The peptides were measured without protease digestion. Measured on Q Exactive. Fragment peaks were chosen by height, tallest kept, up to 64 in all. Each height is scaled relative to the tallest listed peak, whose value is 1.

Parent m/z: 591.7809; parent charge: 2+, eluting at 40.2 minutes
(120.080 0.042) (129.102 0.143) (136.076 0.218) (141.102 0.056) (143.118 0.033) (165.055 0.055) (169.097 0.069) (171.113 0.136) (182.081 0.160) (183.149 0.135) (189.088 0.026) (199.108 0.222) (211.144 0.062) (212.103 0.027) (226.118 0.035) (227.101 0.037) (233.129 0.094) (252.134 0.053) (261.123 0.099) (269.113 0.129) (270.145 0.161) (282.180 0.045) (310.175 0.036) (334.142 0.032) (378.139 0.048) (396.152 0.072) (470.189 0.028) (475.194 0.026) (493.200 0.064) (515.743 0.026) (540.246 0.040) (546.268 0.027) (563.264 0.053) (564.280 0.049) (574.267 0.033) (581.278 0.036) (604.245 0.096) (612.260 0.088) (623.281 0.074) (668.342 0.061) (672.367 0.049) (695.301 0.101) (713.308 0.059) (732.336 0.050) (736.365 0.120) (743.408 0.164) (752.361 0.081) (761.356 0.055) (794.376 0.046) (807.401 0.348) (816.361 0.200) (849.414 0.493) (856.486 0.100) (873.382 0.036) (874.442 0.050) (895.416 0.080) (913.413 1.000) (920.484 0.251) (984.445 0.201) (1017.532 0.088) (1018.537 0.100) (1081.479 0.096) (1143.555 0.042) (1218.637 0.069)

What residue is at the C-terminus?
That is tyrosine (Y).

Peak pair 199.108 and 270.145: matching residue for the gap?
The spacing of 71.037 matches alanine (A), whose residue mass is 71.037.

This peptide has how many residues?
Length: 10 residues.

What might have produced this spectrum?
- TPAPPM[Oxidation]FDKY, 0.99

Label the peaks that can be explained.
imm F 120.080, imm Y 136.076, a2 171.113, y1 182.081, b2 199.108, b3-H2O 252.134, b3 270.145, y2 310.175, int PPM[Oxidation]FD 604.245, int PPM[Oxidation]FDK 732.336, y6-CH4SO 752.361, y6 816.361, y7-CH4SO 849.414, b8 873.382, y7 913.413, y8 984.445
Probable second peptide in the scan: YPIALTRAEM[Oxidation], charge 2, m/z 590.81; its peaks: b2 261.123, y5 623.281, y6 736.365, y7 807.401, y8 920.484